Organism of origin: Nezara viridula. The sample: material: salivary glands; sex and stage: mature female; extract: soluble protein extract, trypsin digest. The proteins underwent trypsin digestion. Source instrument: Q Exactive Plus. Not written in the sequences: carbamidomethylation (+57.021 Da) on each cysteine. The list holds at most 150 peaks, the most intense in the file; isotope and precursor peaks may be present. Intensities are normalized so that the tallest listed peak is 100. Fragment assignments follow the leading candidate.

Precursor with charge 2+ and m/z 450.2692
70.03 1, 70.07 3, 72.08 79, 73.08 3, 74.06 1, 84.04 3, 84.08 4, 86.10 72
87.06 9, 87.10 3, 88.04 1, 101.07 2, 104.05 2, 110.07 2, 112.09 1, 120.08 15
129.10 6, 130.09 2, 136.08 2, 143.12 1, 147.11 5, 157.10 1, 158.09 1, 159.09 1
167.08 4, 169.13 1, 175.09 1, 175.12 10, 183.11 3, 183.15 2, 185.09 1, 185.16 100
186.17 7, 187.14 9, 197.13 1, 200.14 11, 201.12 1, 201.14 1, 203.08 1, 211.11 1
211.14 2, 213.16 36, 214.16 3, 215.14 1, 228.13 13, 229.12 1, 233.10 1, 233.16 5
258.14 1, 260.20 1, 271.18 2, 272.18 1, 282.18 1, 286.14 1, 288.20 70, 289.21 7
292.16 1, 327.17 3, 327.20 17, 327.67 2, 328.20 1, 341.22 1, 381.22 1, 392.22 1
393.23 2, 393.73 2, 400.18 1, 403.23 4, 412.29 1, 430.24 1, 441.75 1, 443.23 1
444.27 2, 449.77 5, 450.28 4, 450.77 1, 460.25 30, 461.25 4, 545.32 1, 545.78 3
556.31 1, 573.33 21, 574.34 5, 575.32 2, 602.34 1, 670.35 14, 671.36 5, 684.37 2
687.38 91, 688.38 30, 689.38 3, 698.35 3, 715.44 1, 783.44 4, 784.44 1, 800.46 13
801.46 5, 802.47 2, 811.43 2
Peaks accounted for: 185.16 is a(2), 687.38 is y(6), 72.08 is V immonium, 86.10 is L/I immonium, 288.20 is y(2), 213.16 is b(2), 460.25 is y(4), 688.38 is y(6) iso1, 573.33 is y(5), 327.20 is b(3), 670.35 is y(6)-NH3, 228.13 is LN internal, 800.46 is y(7), 200.14 is LN-CO internal, 175.12 is y(1), 87.06 is N immonium, 289.21 is y(2) iso1, 186.17 is a(2) iso1, 801.46 is y(7) iso1, 574.34 is y(5) iso1, 671.36 is y(6)-NH3 iso1, 783.44 is y(7)-NH3, 461.25 is y(4) iso1, 403.23 is y(3), 214.16 is b(2) iso1, 689.38 is y(6) iso2, 73.08 is V immonium iso1, 87.10 is L/I immonium iso1, 271.18 is y(2)-NH3, 802.47 is y(7) iso2, 328.20 is b(3) iso1, 400.18 is NLGD internal, 443.23 is y(4)-NH3, 201.14 is LN-CO internal iso1, 158.09 is y(1)-NH3, 286.14 is LGD internal, 201.12 is DL-CO internal, 441.75 is precursor-NH3 2+, 88.04 is D immonium, 392.22 is y(7)-NH3 2+, 556.31 is y(5)-NH3, 272.18 is y(2)-NH3 iso1, 112.09 is R-NH3 immonium, 784.44 is y(7)-NH3 iso1, 341.22 is LNL internal, 229.12 is DL internal
Leading candidate: VLNLGDLR
Estimated probability: 0.99
PTMs: none | Precursor mass error: +0.3 ppm | Explained intensity: 85% | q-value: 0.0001 | Source protein: GH26 domain-containing protein (NEZAVI_LOCUS689, A0A9P0GZI8) | Residues: 351-358 | Order not fixed by the main ion series: none